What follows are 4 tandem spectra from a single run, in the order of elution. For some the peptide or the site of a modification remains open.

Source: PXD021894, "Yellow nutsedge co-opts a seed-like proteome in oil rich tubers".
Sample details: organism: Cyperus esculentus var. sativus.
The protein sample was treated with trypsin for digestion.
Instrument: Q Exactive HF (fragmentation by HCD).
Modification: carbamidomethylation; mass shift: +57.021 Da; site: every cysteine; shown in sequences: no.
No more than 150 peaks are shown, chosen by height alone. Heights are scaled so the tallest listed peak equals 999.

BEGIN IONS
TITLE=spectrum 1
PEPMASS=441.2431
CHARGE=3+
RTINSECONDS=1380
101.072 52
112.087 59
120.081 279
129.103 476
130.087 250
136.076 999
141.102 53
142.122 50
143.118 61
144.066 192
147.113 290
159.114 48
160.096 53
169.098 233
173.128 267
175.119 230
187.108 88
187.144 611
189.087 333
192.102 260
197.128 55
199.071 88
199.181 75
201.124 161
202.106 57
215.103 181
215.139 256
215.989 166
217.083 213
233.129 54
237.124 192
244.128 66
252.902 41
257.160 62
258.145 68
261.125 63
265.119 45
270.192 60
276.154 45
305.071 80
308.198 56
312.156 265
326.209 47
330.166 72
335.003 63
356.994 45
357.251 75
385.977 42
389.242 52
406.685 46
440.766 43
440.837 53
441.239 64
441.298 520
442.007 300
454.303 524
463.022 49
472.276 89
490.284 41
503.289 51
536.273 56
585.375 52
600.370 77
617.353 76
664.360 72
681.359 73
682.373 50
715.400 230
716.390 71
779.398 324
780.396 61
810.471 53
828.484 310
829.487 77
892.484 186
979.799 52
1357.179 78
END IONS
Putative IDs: {"VDTLIDKM[Oxidation]LEK isolated at M+1": "99%"}
Annotated peaks: 129.10 = y1-H2O, 130.09 = y1-NH3, 147.11 = y1, 187.11 = a2, 215.10 = b2, 258.15 = y2-H2O, 276.15 = y2, 389.24 = y3, 472.28 = y4-CH4SO, 503.29 = y8^2, 536.27 = y4, 600.37 = y5-CH4SO, 664.36 = y5, 715.40 = y6-CH4SO, 779.40 = y6, 780.40 = y6 13C, 828.48 = y7-CH4SO, 829.49 = y7-CH4SO 13C, 892.48 = y7

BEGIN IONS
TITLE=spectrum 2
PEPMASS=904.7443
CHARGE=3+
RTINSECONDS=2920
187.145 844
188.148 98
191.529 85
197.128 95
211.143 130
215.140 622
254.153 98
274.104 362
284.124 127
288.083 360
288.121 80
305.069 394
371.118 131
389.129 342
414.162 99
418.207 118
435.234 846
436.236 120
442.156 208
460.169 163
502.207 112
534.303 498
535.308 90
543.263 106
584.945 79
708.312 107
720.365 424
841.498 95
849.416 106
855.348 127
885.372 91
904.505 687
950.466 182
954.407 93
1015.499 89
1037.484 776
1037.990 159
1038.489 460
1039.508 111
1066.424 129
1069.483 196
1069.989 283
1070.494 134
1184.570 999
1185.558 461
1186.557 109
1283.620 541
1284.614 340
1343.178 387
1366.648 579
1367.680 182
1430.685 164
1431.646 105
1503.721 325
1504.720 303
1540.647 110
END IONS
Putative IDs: {"ITGDDAPGETWHM[Oxidation]VFSTEGEVPYR isolated at M+2": "65%", "ITGDDAPGETWHM[Oxidation]VFSTDGEIPYR isolated at M+2": "25%"}
Annotated peaks for the leading candidate: 187.15 = a2, 188.15 = a2 13C, 197.13 = b2-H2O, 215.14 = b2, 254.15 = b3-H2O, 274.10 = internal-TGD, 284.12 = internal-DAP, 288.08 = internal-GDD, 288.12 = internal-GET, 389.13 = internal-TGDD, 418.21 = y3-NH3, 435.23 = y3, 436.24 = y3 13C, 502.21 = b5, 534.30 = y4, 535.31 = y4 13C, 708.31 = internal-PGETWH, 720.37 = y6, 849.42 = y7, 950.47 = y8, 1037.48 = y9, 1038.49 = y9 13C, 1069.48 = y18^2, 1069.99 = y18^2 13C, 1070.49 = y18^2 13C2, 1184.57 = y10, 1283.62 = y11, 1284.61 = y11 13C, 1430.69 = y12, 1503.72 = y13-CH4SO, 1504.72 = y13-CH4SO 13C

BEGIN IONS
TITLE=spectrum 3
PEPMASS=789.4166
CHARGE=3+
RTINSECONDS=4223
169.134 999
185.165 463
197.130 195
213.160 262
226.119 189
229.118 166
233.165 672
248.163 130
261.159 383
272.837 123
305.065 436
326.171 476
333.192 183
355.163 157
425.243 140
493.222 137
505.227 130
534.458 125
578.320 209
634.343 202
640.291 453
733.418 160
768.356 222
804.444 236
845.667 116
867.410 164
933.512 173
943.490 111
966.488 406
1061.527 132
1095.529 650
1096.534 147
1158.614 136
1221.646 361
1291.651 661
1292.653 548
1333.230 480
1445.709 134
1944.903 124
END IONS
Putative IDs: {"LVTGLGGSGLAM[Oxidation]PVEVVQFCWK isolated at M+2": "90%"}
Annotated peaks: 185.17 = a2, 213.16 = b2, 326.17 = internal-PVE, 333.19 = y2, 493.22 = y3, 640.29 = y4, 768.36 = y5, 867.41 = y6, 966.49 = y7, 1095.53 = y8, 1096.53 = y8 13C, 1291.65 = y10, 1292.65 = y10 13C

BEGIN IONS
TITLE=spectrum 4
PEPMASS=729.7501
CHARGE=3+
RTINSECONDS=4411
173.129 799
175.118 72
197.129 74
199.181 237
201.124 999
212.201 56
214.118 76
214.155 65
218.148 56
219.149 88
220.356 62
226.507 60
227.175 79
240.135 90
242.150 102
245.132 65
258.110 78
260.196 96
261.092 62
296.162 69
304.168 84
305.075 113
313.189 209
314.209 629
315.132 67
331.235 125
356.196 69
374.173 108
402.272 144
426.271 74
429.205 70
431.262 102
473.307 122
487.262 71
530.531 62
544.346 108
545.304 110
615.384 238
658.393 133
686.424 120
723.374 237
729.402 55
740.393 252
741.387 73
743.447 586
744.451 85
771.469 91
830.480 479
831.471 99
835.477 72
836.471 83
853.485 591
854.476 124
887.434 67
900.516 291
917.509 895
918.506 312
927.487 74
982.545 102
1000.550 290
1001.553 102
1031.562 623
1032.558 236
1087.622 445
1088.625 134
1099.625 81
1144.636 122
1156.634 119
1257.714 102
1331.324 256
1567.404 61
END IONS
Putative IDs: {"QLALKEGLM[Oxidation]VGISSGAAAAAAIK isolated at M+1": "99%"}
Annotated peaks: 173.13 = internal-IS-CO, 201.12 = internal-IS, 214.12 = internal-AAA, 214.16 = a2, 242.15 = b2, 260.20 = y2, 296.16 = b3-NH3, 313.19 = b3, 314.21 = y3-NH3, 331.24 = y3, 402.27 = y4, 426.27 = b4, 473.31 = y5, 544.35 = y6, 615.38 = y7, 686.42 = y8, 743.45 = y9, 744.45 = y9 13C, 830.48 = y10, 917.51 = y11, 918.51 = y11 13C, 982.55 = b9-H2O, 1000.55 = b9, 1001.55 = b9 13C, 1087.62 = y13, 1088.63 = y13 13C, 1099.63 = b10, 1156.63 = b11